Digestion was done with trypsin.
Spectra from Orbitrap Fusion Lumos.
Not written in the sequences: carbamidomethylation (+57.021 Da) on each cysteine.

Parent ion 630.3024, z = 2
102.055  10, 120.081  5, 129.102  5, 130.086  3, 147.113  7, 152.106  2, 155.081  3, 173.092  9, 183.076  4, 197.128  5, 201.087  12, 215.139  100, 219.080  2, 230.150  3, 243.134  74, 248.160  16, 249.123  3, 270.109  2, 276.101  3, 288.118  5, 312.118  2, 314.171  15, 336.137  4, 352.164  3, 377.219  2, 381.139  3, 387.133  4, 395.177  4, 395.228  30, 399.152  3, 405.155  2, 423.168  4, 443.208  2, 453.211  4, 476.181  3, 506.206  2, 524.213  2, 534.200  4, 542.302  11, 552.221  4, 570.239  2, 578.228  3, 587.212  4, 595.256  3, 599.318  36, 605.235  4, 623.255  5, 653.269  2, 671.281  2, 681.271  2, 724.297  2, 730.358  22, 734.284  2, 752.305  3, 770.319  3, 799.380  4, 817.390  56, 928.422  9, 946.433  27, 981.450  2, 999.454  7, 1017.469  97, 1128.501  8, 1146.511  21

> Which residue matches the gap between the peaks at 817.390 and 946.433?
The interval measures 129.043 and matches glutamate (E), residue mass 129.043.

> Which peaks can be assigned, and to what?
y1	147.113
y2	248.160
y3	395.228
y4	542.302
y5	599.318
y6	730.358
y7	817.390
y8	946.433
y9	1017.469
y10	1146.511
b2	243.134
b3	314.171
b4	443.208
y1-18	129.102
y1-17	130.086
y2-18	230.150
y3-18	377.219
y7-18	799.380
y8-18	928.422
y9-18	999.454
y10-18	1128.501
a2	215.139
int. EA-28	173.092
int. EA-18	183.076
int. EA	201.087
int. SM	219.080
int. FT	249.123
int. AES-18	270.109
int. SMG	276.101
int. AES	288.118
int. MGF	336.137
int. GFF	352.164
int. SMGF	423.168
int. GFFT	453.211
immonium E	102.055
immonium F	120.081

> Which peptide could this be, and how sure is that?
LEAESMGFFTK [99%]

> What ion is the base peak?
The peak at m/z 215.139 is assigned to a2, which represents the first 2 residues (LE), charge 1+, minus CO.

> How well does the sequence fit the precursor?
Expected m/z 630.3025; deviation -0.1 ppm.